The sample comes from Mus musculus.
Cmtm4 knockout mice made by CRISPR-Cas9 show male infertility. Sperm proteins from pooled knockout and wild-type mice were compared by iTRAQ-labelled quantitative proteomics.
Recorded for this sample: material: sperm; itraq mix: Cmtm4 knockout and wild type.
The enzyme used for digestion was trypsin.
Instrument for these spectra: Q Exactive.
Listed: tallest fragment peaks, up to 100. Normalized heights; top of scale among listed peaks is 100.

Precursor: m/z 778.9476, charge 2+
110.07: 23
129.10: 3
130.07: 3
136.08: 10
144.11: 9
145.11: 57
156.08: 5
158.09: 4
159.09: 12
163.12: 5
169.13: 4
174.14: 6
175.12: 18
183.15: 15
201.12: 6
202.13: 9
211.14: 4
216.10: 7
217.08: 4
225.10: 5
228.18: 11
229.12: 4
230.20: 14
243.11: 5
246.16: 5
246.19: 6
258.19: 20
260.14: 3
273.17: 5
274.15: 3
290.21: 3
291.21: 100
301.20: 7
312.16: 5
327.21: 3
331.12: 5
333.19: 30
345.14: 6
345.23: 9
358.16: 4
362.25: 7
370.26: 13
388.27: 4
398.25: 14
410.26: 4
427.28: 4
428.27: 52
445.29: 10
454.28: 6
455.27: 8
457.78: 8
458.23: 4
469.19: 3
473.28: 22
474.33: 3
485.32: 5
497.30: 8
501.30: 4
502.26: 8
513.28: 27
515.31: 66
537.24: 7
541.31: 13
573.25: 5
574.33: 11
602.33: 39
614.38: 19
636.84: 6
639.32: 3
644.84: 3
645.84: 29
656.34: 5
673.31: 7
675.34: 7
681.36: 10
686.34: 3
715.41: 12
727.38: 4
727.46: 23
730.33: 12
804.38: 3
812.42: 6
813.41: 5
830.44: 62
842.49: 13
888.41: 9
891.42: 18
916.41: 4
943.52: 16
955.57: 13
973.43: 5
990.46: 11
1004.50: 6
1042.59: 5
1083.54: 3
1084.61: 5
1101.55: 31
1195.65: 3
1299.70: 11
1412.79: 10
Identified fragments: 110.07 -> imm(H), 145.11 -> whole tag, 201.12 -> internal LD-CO, 216.10 -> internal SQ, 225.10 -> internal SH, 229.12 -> internal LD, 230.20 -> a1, 258.19 -> b1, 291.21 -> y1, 327.21 -> b2-H2O, 345.14 -> internal SQE, 345.23 -> b2, 358.16 -> internal ELD, 410.26 -> y2-H2O, 428.27 -> y2, 445.29 -> a3, 455.27 -> b3-H2O, 458.23 -> internal SQEL, 473.28 -> b3, 497.30 -> y3-H2O, 515.31 -> y3, 574.33 -> a4, 602.33 -> b4, 614.38 -> y4, 715.41 -> b5, 727.46 -> y5, 812.42 -> b6-H2O, 813.41 -> b6-NH3, 830.44 -> b6, 842.49 -> y6, 943.52 -> b7, 955.57 -> y7, 1042.59 -> b8, 1084.61 -> y8, 1195.65 -> y9-NH3, 1299.70 -> y10
Possible peptides:
  [+144.1021]-LSQELDLVSHK[+144.1021]	near certain, 99%
Mods: an iTRAQ 4-plex tag on the N-terminus and an iTRAQ 4-plex tag on K11 | Elemental formula: C63[13C]6H117N17[15N]2O21 | Calculated mass: 1555.8813 Da | Explained intensity: 56% | Protein's organism: Mus musculus | Observed mass: 1555.881 Da | Order not fixed by the main ion series: none